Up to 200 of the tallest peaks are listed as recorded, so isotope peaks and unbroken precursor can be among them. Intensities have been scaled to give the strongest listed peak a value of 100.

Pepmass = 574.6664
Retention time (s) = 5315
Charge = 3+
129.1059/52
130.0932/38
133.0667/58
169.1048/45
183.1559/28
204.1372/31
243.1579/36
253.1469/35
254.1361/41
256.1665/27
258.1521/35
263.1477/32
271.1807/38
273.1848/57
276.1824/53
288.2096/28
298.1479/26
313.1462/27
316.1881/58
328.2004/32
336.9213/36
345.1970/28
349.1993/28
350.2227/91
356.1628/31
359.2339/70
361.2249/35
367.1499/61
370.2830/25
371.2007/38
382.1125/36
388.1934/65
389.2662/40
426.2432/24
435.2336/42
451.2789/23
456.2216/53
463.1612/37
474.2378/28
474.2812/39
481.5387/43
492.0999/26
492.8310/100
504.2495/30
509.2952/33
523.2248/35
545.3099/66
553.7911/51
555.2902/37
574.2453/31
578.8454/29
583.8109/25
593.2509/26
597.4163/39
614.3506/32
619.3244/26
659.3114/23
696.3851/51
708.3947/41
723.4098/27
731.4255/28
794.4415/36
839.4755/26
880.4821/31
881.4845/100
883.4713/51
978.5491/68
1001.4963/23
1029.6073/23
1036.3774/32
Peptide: FKIQNLPSVSTFVGGK
Estimated confidence: probable
Elemental formula: C80H128N20O22
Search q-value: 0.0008
Observed mass: 1720.977 Da
Stretches of unproven order: F1-K2, Q4-N5, V9-V13, G15-K16
Peak identities: 129.11: y1-18, 130.09: y1-17, 204.14: y2, 276.18: b2, 316.19: b5(2+), 389.27: b3, 614.35: b5-17, 731.43: b13(2+), 794.44: y8, 881.48: y9, 978.55: y10

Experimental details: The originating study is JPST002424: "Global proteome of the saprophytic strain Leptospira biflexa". The study catalogues the global proteome of the saprophytic spirochete Leptospira biflexa serovar Patoc strain Patoc 1 (Paris). It compares the proteome with that of pathogenic Leptospira interrogans by orthology analysis. The runs are gel sections of SDS-PAGE lanes of L. biflexa protein samples. Recorded for this sample: organism: Leptospira biflexa; strain: serovar Patoc strain Patoc 1 (Paris); fraction: gel section 9. Digestion was done with trypsin. The measurements were made on Q Exactive.